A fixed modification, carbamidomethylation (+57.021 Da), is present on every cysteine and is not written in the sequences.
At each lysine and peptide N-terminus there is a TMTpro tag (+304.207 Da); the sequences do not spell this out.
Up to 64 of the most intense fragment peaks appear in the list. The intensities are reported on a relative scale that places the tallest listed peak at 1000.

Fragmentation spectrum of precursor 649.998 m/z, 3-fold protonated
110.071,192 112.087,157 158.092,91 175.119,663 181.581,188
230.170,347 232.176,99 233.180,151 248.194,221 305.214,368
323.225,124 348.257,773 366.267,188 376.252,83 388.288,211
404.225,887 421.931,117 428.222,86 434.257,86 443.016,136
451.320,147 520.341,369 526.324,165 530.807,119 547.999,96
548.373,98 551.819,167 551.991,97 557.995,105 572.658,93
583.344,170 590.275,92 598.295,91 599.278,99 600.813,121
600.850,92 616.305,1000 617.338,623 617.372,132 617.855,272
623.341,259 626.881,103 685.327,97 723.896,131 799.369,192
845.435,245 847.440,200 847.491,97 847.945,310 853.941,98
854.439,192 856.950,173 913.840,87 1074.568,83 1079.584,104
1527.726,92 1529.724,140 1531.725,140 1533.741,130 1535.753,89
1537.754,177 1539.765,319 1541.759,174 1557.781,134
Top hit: AKNENS[Phospho]PDTQR
P(correct): 99%
Monoisotopic mass: 1946.9708 Da
Matched intensity: 46%
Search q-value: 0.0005
From protein: Band 4.1-like protein 4A (EPB41L4A, Q9HCS5)
Location: 397-407
Measured neutral mass: 1946.972 Da
Order taken from the database: K2-E4, P7-D8, T9-Q10
Annotation:
112.087	immonium R-NH3
158.092	y1-NH3
175.119	y1
305.214	cleaved tag
348.257	a1
376.252	b1
404.225	y3
526.324	b4++
583.344	b5++
598.295	y5-H2O
599.278	y5-NH3
616.305	y5
617.338	precursor-H3PO4+++
617.855	b6-H3PO4++
685.327	y6-H3PO4
723.896	b8-H3PO4++
799.369	y7-H3PO4
1527.726	b8-NH3

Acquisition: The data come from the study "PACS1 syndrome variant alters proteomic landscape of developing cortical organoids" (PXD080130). organism=Homo sapiens. The sample: material: cortical organoids. The peptides come from proteins digested with trypsin. The measurements used Orbitrap Fusion Lumos as the mass spectrometer and HCD for fragmentation.